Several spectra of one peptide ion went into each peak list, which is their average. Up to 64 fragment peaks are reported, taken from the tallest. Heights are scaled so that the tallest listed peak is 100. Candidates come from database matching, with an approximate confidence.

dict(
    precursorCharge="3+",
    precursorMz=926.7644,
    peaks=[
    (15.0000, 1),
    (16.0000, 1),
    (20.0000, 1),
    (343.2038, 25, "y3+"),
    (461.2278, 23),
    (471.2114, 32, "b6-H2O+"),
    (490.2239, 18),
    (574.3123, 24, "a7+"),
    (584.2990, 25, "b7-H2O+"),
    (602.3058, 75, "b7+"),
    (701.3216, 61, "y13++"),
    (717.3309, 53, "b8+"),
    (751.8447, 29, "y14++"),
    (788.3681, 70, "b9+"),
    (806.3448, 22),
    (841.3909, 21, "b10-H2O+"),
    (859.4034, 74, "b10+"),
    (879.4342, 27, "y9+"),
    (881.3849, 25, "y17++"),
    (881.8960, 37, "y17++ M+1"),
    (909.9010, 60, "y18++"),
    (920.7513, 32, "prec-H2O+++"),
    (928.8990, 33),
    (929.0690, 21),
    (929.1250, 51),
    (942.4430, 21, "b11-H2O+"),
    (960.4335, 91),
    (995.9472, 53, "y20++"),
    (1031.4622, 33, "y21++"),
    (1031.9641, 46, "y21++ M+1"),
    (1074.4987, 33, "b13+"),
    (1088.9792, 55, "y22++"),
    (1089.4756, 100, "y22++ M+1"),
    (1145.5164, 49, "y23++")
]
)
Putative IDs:
1. SGGSSLLDAATGGMATPFDYGAGHVDPAR, 0.90
Mods: none; Bonds covered: 12 of 28

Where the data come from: Source organism: Zea mays. Ion dissociation was performed by CID.